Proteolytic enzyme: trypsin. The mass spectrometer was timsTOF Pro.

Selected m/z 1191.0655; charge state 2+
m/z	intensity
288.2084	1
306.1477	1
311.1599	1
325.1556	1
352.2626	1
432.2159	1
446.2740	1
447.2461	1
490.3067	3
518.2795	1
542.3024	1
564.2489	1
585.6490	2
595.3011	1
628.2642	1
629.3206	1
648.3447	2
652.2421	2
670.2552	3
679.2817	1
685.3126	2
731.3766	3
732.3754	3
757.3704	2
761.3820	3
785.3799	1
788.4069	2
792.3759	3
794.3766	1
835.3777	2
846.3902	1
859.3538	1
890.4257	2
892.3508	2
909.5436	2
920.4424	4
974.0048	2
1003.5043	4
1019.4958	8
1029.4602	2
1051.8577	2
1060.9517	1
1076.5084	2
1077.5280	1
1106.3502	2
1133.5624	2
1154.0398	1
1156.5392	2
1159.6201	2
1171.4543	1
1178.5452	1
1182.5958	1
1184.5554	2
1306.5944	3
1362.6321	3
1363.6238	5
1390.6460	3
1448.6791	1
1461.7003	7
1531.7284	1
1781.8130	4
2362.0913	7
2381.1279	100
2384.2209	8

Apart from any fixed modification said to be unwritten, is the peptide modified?
Reportable modification: yes; propionamide on C14.

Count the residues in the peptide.
Residues: 23.

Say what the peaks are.
288.2084: y2 +LR; 446.2740: y4 +SA; 761.3820: y7 +DEA; 890.4257: y8 +E; 1003.5043: y9 +L; 1362.6321: y13; 1461.7003: y14 +V; 679.2817: b6; 792.3759: b7 +L; 920.4424: b9 +GA; 1019.4958: b10 +V; 1076.5084: b11 +G; 1133.5624: b12 +G; 629.3206: y6-NH3; 2381.1279: parent

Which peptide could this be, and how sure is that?
LAYTDDLGAVGGAC(pam)LEDEASALR, probability 0.99

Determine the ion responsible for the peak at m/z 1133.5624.
m/z 1133.5624: b12, the first 12 residues (LAYTDDLGAVGG), charge 1+.

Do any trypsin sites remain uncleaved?
Missed sites: 0.